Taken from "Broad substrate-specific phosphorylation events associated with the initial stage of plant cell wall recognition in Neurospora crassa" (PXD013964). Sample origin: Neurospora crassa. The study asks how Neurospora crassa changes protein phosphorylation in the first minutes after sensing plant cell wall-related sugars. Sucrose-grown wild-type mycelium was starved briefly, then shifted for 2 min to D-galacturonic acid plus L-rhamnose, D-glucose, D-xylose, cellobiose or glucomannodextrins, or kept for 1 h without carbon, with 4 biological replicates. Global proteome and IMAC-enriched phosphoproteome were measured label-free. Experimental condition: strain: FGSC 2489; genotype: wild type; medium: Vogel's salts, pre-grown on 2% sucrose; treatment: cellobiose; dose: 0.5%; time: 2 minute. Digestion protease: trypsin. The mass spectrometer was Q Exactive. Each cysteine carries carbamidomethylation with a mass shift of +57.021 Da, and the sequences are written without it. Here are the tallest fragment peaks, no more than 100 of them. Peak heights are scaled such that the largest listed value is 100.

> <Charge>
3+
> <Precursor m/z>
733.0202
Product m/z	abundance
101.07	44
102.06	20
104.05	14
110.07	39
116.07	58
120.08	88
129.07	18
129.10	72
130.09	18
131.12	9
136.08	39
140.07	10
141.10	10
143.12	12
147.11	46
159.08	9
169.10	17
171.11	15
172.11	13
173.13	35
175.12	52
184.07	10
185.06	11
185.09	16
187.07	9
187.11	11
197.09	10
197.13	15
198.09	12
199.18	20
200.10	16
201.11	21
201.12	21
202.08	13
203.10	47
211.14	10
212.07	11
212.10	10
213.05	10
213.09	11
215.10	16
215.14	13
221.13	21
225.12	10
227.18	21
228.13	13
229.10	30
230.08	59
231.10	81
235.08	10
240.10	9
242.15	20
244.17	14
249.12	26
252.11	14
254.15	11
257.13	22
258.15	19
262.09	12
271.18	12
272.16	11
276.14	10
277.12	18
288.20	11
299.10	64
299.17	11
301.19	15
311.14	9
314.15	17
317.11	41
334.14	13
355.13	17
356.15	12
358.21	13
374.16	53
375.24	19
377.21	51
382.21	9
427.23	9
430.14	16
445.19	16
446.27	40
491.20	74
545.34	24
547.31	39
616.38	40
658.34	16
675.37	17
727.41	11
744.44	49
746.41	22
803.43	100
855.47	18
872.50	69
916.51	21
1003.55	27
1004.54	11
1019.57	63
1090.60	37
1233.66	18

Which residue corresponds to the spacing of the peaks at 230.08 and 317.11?
It works out to 87.03, which fits serine (S) (residue mass 87.03).

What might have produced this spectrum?
DNSMLTFEGAQSLGAQGITEK [99%]

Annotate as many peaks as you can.
y8 (803.43); Imm-F (120.08); y1-H2O (129.10); b3-H2O (299.10); b2 (230.08); y3 (377.21); y1 (147.11); Imm-Q (101.07); b3 (317.11); y5 (547.31); y10 (1003.55); y7 (746.41); int GAQ (257.13); y9 (916.51); int LGA (242.15); Imm-E (102.06); y2-H2O (258.15); y1-NH3 (130.09); y6 (675.37); int GAQG (314.15); b4-H2O (430.14); y6-NH3 (658.34); Imm-M (104.05); int FEG (334.14); a2 (202.08); int GIT-H2O (254.15); b2-H2O (212.07); int QGI (299.17); int GIT (272.16); b2-NH3 (213.05)

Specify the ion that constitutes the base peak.
The m/z 803.43 peak is y8, meaning the last 8 residues (GAQGITEK), charge 1+.

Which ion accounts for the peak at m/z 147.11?
mz=147.11; ion=y1; description=the last residue (K), charge 1+

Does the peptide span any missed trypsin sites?
None were missed.